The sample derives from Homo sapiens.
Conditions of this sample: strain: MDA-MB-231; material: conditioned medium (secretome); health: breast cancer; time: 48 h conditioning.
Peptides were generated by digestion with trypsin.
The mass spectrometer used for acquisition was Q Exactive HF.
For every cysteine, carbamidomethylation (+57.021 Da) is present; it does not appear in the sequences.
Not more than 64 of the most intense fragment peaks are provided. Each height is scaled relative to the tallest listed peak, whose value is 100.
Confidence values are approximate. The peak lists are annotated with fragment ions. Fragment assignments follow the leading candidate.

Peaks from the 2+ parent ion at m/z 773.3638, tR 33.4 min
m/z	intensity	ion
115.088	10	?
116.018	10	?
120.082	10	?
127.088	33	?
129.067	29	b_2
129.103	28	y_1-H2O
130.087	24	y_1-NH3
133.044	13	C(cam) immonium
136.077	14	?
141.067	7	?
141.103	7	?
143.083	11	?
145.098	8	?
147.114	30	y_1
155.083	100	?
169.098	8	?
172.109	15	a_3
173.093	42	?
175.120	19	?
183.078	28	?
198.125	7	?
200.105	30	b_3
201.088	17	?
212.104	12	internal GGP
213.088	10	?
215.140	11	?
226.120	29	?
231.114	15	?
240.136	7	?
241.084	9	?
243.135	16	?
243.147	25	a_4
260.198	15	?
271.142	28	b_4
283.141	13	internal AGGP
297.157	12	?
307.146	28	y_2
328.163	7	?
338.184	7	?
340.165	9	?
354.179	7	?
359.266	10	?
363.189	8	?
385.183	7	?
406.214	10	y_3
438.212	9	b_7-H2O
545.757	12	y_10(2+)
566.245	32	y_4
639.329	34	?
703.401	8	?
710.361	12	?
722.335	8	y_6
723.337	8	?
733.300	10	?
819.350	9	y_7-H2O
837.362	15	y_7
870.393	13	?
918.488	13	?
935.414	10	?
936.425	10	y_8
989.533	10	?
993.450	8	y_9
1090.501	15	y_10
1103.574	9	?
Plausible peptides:
1. AGAAAGGPGVS[Formyl]GVCVCK (fairly confident, 90%)
Modified residues: formylation on S11; Formula: C62H104N20O22S2; Monoisotopic mass: 1544.7075 Da; Precursor mass error: +3.6 ppm; Explained intensity: 39%; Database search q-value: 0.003; From protein: Insulin-like growth factor-binding protein 7 (IGFBP7, Q16270); Position in protein: 98-114; Neutral mass: 1544.713 Da; Order not shown by the fragments: A1-G2, A5-G7, G12-V13